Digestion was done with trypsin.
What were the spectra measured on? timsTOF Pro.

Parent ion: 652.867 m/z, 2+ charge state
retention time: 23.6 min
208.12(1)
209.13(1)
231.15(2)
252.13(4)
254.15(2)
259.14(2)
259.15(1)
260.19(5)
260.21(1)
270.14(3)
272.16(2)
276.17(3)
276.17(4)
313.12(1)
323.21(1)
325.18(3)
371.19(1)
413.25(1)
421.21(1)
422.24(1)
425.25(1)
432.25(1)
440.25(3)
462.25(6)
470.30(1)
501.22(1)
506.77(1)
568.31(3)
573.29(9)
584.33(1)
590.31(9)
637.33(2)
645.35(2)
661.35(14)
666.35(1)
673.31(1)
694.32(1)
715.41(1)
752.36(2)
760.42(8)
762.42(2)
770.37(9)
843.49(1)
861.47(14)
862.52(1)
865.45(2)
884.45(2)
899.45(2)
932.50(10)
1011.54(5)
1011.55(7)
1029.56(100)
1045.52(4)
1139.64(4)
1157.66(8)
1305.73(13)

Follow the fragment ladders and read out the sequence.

The neutral mass calculated from the precursor m/z 652.867 and charge 2+ is 1303.719 Da.

y ladder (C-terminus first), start = water + proton (19.018):
y2 260.19: +241.17 = a gap that could be K + L/I
y4 462.25: +202.06 = a gap that could be A + M, or D + S
y5 590.31: +128.06 = Q
y6 661.35: +71.04 = A
y7 760.42: +99.07 = V
y8 861.47: +101.05 = T
y9 932.50: +71.03 = A
y10 1029.56: +97.06 = P
y11 1157.66: +128.10 = K
Step from the last y ion to MH+: 147.07 = F

Reading from the N-terminal end, the b series starts at a proton (1.007):
b2 276.17: +275.16 = a gap that could be F + K
b ion 715.41: +439.24 = a stretch that the mass alone does not identify
b ion 1045.52: +330.11 = a stretch that the mass alone does not identify
From the final b ion to the full peptide (MH+, water subtracted): 241.20 = a gap that could be K + L/I

Partial sequence: FKPATVAQ[202.06 Da][241.17 Da].

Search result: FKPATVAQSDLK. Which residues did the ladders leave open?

202.06 = SD (calculated 202.059)
241.17 = LK (calculated 241.179)
Whole peptide: calculated 1303.714 Da, measured 1303.719.

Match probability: 0.99
Matched peaks: 1029.56 (y10), 861.47 (y8), 661.35 (y6), 932.50 (y9), 590.31 (y5), 573.29 (y5-NH3), 760.42 (y7), 1157.66 (y11), 1011.55 (y10-H2O), 462.25 (y4), 260.19 (y2), 1139.64 (y11-H2O), 1045.52 (b10), 276.17 (b2), 252.13 (internal PAT-H2O), 568.31 (internal PATVAQ), 440.25 (internal PATVA), 270.14 (internal PAT), 506.77 (y10-NH3^2), 259.15 (b2-NH3), 422.24 (b8^2), 715.41 (b7)